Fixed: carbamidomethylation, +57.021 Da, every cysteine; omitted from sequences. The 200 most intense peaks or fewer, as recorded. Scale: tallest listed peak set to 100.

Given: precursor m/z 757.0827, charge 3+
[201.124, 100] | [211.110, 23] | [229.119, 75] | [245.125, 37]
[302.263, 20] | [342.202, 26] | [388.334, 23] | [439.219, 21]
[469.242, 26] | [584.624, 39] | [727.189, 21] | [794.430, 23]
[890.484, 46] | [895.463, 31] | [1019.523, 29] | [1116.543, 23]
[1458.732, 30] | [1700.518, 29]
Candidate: no peptide assigned

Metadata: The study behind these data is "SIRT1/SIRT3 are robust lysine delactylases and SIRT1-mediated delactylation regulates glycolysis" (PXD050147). The biological source of the sample is Homo sapiens. Recorded for this sample: strain: HepG2; material: cells; health: hepatoblastoma; genotype: wild type; extract: lysine lactylation peptide enrichment (pan anti-Kla). Enzymatic digestion was performed using trypsin. The spectra come from Q Exactive HF, and fragmentation was by HCD.